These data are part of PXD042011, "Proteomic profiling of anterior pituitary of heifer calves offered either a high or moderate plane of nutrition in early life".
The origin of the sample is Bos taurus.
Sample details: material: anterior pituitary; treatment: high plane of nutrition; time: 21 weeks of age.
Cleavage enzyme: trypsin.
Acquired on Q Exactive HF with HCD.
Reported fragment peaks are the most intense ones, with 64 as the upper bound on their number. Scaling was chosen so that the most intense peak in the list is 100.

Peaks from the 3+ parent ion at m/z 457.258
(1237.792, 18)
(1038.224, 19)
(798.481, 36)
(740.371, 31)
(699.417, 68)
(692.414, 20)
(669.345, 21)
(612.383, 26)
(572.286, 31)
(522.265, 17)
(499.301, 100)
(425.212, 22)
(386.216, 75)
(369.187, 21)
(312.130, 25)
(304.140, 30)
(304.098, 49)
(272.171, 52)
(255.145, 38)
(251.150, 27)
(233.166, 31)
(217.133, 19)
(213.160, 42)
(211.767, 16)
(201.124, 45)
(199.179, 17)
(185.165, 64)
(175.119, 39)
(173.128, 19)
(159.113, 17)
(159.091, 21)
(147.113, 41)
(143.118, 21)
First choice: FSSHLVSLLNPR (99%)
Modifications: none
Formula: C62H100N18O17
Theoretical neutral mass: 1368.7514 Da
Bonds covered: 7 of 11
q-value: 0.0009
From protein: Phospholipase A-2-activating protein (PLAA, A7Z055)
Species: Bos taurus
Observed mass: 1368.752 Da
Order not fixed by the main ion series: F1-L5
Fragment ions:
- 175.119: y(1)
- 272.171: y(2)
- 386.216: y(3)
- 499.301: y(4)
- 612.383: y(5)
- 699.417: y(6)
- 798.481: y(7)
- 572.286: b(5)
- 255.145: y(2)-NH3
- 369.187: y(3)-NH3
- 740.371: b(7)-H2O
- 173.128: int SL-CO
- 185.165: int LV-CO
- 201.124: int SL
- 213.160: int LV
- 251.150: int HL
- 312.130: int SSH
- 425.212: int SSHL